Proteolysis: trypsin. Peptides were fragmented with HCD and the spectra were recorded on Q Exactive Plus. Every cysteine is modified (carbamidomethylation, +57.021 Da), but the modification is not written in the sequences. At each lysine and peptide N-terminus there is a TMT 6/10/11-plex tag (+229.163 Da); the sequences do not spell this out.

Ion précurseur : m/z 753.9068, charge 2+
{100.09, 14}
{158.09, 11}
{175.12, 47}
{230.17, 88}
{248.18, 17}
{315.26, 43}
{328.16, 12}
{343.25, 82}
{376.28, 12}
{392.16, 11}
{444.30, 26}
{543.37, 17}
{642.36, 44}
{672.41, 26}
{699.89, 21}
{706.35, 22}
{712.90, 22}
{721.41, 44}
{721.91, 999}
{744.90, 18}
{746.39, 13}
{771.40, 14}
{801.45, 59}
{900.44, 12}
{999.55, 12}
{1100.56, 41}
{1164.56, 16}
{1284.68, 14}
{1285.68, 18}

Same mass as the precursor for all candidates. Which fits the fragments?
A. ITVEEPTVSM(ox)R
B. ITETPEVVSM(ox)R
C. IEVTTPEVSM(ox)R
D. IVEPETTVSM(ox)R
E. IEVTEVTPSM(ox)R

Pick A, ITVEEPTVSM(ox)R.

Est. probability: 99%
Annotation:
- 158.09: y1-NH3+
- 175.12: y1+
- 230.17: tag ion
- 315.26: a1+
- 343.25: b1+
- 392.16: y3-NH3+
- 444.30: b2+
- 543.37: b3+
- 642.36: y6-CH4SO+
- 672.41: b4+
- 706.35: y6+
- 721.91: p-CH4SO++
- 744.90: p-H2O++
- 771.40: y7-CH4SO+
- 801.45: b5+
- 900.44: y8-CH4SO+
- 999.55: b7+
- 1100.56: y10-CH4SO+
- 1164.56: y10+